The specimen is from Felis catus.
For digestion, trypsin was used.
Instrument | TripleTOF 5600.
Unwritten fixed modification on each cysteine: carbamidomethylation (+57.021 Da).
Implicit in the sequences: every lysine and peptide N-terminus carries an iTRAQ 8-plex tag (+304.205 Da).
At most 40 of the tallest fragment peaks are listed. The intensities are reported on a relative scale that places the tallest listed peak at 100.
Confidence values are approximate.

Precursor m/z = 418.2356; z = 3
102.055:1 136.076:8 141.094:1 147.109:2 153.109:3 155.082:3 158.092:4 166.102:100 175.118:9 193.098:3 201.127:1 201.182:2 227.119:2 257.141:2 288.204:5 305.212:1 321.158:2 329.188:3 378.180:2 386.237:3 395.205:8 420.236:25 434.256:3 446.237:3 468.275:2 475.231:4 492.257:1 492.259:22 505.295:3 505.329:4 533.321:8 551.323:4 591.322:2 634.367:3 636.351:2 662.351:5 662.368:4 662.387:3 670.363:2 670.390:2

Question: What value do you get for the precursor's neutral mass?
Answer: Take the m/z, subtract 1.00728, multiply what remains by 3, and you get 1251.685 Da.

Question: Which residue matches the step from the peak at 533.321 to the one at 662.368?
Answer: The interval measures 129.047 and matches glutamate (E), residue mass 129.043.

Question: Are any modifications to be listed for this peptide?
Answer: None.

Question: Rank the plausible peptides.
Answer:
  DLEVPGYR	99%

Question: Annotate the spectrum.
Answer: Imm-E = 102.06, Imm-Y = 136.08, y1-NH3 = 158.09, y1 = 175.12, tag ion = 305.21, y2-NH3 = 321.16, y3-NH3 = 378.18, y3 = 395.21, b1 = 420.24, y4-NH3 = 475.23, y4 = 492.26, a2 = 505.33, b2 = 533.32, y5 = 591.32, a3 = 634.37, b3 = 662.37

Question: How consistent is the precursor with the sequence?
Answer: The computed m/z is 418.2328; the error is therefore +6.7 ppm.

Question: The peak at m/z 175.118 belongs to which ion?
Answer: m/z 175.118 is identified as y1, representing the last residue (R), charge 1+.